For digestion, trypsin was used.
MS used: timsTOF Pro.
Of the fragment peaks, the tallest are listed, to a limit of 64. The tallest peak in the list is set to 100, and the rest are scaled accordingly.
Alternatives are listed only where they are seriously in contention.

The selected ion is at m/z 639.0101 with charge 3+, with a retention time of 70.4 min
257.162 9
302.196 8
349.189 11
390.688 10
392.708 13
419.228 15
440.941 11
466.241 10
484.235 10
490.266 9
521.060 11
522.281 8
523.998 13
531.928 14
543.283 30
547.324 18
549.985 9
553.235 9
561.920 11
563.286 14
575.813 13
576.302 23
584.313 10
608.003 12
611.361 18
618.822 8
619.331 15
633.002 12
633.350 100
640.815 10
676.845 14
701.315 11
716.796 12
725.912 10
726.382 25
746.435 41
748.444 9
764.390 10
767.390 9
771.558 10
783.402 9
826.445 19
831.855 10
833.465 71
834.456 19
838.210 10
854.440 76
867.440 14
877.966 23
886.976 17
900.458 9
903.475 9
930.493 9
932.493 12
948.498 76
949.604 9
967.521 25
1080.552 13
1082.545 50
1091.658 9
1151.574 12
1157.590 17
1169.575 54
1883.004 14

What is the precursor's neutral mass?
Take the m/z, subtract 1.00728, multiply what remains by 3, and you get 1914.008 Da.

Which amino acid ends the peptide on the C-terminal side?
Lysine, K.

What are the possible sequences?
AAAGRALDGALDSISSALQK
Estimated confidence: 0.99
Next best: nothing close

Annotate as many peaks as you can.
  466.241 y9-NH3^2+
  522.281 y10-H2O^2+
  611.361 b7
  633.002 prec-H2O^3+
  633.350 y6
  676.845 b15-NH3^2+
  726.382 b8
  746.435 y7
  764.390 b17^2+
  783.402 b9
  826.445 a10
  833.465 y8
  854.440 b10
  877.966 y18-H2O^2+
  886.976 y18^2+
  930.493 y9-H2O
  948.498 y9
  967.521 b11
  1082.545 b12
  1151.574 b13-H2O
  1169.575 b13